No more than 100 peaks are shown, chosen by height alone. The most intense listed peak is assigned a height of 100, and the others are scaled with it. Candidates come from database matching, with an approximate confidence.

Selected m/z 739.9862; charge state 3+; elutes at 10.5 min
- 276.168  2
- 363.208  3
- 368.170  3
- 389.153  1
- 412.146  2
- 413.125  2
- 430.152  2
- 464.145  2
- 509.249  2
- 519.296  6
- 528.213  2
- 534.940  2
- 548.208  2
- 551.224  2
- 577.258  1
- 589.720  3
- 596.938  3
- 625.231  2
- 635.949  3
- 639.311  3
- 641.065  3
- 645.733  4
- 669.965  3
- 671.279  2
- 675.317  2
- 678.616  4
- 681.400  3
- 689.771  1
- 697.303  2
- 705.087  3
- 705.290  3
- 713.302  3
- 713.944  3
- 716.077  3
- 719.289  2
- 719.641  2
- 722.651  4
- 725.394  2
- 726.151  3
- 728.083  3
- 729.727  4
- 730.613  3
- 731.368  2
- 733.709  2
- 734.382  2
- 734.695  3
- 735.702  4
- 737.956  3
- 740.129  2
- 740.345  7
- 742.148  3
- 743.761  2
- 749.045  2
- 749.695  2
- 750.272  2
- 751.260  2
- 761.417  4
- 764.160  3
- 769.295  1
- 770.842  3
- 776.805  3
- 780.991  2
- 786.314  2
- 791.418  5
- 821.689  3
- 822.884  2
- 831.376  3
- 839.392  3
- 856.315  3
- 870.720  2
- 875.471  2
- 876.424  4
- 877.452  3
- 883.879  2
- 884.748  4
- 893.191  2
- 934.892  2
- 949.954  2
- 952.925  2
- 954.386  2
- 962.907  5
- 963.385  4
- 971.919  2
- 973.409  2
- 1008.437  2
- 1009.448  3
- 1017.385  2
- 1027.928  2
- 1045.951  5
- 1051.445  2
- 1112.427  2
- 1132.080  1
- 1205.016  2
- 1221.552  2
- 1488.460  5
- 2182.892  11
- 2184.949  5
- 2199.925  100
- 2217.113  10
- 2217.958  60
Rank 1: QGEDNSHTQDTEDLEKDTR
Probability: 90%
Lower-ranked matches: none
Mods: none | Elemental formula: C86H136N28O41 | Error: -2.3 ppm | Taxon: Mus musculus | Stretches of unproven order: G2-D4, N5-T8, T11-D13, L14-E15, K16-D17, T18-R19
Identified fragments:
276.168  y2
412.146  b4-H2O
413.125  b4-NH3
430.152  b4
519.296  y4
548.208  b10-NH3²⁺
675.317  y11²⁺
697.303  y18³⁺
750.272  b7-H2O
751.260  b7-NH3
761.417  y6
776.805  b14-H2O²⁺
962.907  b17-H2O²⁺
963.385  b17-NH3²⁺
971.919  b17²⁺
1008.437  y17-NH3²⁺
1112.427  b10
1221.552  y10
2217.958  prec

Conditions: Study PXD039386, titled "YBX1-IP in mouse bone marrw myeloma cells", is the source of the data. In terms of species, the sample is from Mus musculus. Conditions of this sample: material: bone marrow myeloma cells; treatment: immunoprecipitation with anti-YBX1 antibody; extract: YBX1 immunoprecipitate, in-gel trypsin digest. Protease for the digest: trypsin. Note that the data were acquired on Q Exactive HF with CID fragmentation.